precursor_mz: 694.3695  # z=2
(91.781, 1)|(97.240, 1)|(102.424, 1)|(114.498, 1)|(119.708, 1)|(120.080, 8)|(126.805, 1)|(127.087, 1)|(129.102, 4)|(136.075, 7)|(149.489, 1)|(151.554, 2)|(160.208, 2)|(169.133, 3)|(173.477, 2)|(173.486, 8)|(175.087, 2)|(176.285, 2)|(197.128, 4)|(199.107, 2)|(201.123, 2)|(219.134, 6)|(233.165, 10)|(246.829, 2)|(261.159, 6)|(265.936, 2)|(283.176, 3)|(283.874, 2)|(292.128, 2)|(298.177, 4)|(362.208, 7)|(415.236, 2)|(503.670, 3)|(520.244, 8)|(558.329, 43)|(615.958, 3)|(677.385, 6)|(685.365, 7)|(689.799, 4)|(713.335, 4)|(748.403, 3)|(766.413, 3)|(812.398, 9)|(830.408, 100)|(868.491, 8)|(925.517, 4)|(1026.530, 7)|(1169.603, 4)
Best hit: FITPVPGGVGPM[Oxidation]TV
Conf.: 0.90
Also possible: none close
Modified residues: oxidation on M12 | Matched intensity: 77% | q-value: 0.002 | Precursor neutral mass: 1386.724 Da
Peaks accounted for: 120.080 Imm-F | 169.133 internal-PV-CO | 197.128 internal-PV | 199.107 internal-TP | 201.123 y_2-H2O+ | 219.134 y_2+ | 233.165 a_2+ | 261.159 b_2+ | 298.177 internal-TPV | 362.208 b_3+ | 520.244 y_5+ | 558.329 b_5+ | 685.365 precursor-H2O++ | 766.413 y_9-CH4SO+ | 812.398 y_9-H2O+ | 830.408 y_9+ | 868.491 b_9+ | 925.517 b_10+ | 1026.530 y_11+ | 1169.603 b_12+

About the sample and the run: The analysed material came from Homo sapiens. Recorded for this sample: run type: fraction series; strain: SK-N-MC expressing HLA-A*02:01; material: cells; health: Ewing sarcoma; treatment: untreated; extract: HLA class I peptides (bb7.2 immunoprecipitation); fraction: 8. No protease digestion was performed before the peptides were measured. Analysis was carried out on Orbitrap Fusion.